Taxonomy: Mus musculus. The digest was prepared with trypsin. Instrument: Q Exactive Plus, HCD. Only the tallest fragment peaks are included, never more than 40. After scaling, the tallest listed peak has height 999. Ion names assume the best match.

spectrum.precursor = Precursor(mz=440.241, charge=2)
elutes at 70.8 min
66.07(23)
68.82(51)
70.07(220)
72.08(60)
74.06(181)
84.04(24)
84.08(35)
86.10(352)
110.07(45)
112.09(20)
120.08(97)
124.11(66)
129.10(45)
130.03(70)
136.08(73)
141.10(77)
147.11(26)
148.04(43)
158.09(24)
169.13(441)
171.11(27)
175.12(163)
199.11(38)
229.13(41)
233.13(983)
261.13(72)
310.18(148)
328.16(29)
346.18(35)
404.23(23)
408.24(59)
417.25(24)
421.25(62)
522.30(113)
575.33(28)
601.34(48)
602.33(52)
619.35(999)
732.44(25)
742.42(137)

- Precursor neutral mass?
  878.467 Da, i.e. (m/z − 1.00728) × 2.

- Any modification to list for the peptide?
  Modified: yes (oxidation on M1).

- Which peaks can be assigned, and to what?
    175.12 y1
  421.25 y3
  522.30 y4
  619.35 y5
  310.18 y5^2+
  732.44 y6
  261.13 b2
  158.09 y1-17
  404.23 y3-17
  601.34 y5-18
  602.33 y5-17
  233.13 a2
  408.24 prec-64^2+
  171.11 internal PT-28
  199.11 internal PT
  328.16 internal PTF-18
  346.18 internal PTF
  70.07 immonium P
  72.08 immonium V
  74.06 immonium T
  86.10 immonium L/I
  112.09 immonium R-17
  120.08 immonium F

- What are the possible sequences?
    M[Oxidation]LPTFVR, probability 99%

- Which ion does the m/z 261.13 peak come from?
  At m/z 261.13: b2, corresponding to the first 2 residues (ML), charge 1+.

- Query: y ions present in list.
  y1, y3, y4, y5 and y6.

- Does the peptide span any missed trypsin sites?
  None were missed.